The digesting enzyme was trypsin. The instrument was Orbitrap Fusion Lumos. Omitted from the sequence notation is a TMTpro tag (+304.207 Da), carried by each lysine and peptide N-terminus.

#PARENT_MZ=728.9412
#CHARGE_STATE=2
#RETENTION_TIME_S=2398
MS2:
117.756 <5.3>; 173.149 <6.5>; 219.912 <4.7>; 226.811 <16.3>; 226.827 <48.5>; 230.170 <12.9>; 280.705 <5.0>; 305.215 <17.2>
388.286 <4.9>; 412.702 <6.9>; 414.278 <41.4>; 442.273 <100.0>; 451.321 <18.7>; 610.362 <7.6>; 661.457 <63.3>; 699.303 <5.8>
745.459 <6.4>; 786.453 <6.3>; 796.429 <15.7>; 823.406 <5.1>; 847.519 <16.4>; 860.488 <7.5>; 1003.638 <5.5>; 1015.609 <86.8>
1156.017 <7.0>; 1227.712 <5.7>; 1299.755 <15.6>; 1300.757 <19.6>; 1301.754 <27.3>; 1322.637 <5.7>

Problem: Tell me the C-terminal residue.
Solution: Residue: lysine (K).

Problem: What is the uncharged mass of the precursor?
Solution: Neutral mass: 1455.868 Da; formula: (m/z − 1.00728) × 2.

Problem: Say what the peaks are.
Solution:
- 305.22: whole tag
- 414.28: a1
- 442.27: b1
- 451.32: y1
- 610.36: b3
- 661.46: y3
- 796.43: b5
- 847.52: y5
- 1015.61: y7

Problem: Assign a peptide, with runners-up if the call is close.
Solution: HPAGEPLK 85%

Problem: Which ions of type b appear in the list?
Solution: b1, b3 and b5.

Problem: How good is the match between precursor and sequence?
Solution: Error -1.1 ppm vs. calculated m/z 728.9420.